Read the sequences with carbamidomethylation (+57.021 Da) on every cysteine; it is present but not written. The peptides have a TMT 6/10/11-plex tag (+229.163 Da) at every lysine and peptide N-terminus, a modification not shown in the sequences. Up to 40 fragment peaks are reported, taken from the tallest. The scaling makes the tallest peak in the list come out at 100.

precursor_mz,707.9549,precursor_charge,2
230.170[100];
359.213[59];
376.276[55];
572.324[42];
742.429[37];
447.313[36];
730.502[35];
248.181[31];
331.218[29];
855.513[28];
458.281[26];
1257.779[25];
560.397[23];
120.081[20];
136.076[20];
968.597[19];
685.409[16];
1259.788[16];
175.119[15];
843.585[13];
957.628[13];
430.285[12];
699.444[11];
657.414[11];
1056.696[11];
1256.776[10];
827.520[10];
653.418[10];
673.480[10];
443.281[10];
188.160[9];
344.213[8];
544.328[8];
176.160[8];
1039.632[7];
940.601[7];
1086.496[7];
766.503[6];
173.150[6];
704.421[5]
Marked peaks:
| m/z | ion |
|---|---|
| 376.276 | y1 +K |
| 447.313 | y2 +A |
| 560.397 | y3 +L |
| 673.480 | y4 +L |
| 730.502 | y5 +G |
| 843.585 | y6 +L |
| 957.628 | y7 +N |
| 1056.696 | y8 +V |
| 359.213 | b1 +E |
| 458.281 | b2 +V |
| 572.324 | b3 +N |
| 685.409 | b4 +L |
| 742.429 | b5 +G |
| 855.513 | b6 +L |
| 968.597 | b7 +L |
| 1039.632 | b8 +A |
| 940.601 | y7-NH3 |
| 331.218 | a1 |
| 430.285 | a2 |
| 544.328 | a3 |
| 657.414 | a4 |
| 827.520 | a6 |
| 699.444 | parent-NH3++ |
| 230.170 | tag ion |
Possible peptides:
1. EVNLGLLAK 99%
Calculated mass: 1413.8961 Da | Mass error: -0.6 ppm | Source protein: Protein mono-ADP-ribosyltransferase PARP4 (PARP4, Q9UKK3) | Residues: 337-345 | Species: Homo sapiens | Measured neutral mass: 1413.895 Da

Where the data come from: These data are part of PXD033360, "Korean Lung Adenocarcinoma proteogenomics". The material is from Homo sapiens. Sample conditions: material: lung tissue; clinical group: never-smoker lung adenocarcinoma without EGFR or ALK alteration; extract: tryptic peptides, high-pH reversed-phase fraction, global proteome; fraction: 16. The proteins underwent trypsin digestion. Acquired on Q Exactive with HCD.